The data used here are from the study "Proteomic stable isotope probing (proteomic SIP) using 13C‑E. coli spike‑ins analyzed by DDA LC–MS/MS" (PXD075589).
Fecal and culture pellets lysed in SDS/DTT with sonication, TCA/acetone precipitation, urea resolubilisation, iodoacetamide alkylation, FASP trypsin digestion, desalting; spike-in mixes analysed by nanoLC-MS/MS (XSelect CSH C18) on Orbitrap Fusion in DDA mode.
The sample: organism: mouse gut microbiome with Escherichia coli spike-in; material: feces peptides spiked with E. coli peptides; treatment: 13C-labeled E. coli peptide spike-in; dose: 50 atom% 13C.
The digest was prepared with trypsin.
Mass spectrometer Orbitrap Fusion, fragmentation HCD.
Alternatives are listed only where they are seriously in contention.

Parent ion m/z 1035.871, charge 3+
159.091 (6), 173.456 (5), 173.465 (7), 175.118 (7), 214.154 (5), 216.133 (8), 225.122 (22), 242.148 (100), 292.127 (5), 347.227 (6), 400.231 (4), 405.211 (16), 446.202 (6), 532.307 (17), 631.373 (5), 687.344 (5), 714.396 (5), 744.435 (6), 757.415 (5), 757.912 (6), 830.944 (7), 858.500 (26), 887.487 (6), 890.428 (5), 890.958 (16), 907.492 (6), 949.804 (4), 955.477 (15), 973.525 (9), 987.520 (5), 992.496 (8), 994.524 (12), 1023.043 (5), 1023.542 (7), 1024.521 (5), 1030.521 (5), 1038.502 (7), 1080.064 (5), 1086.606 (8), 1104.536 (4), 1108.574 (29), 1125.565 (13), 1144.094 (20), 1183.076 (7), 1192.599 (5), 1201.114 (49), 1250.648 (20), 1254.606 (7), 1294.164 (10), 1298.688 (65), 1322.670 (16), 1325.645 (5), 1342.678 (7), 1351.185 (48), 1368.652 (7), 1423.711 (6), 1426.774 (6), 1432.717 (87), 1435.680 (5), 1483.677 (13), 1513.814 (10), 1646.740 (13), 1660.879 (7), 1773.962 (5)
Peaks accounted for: none made
Peptide call: not identified
Precursor neutral mass: 3104.591 Da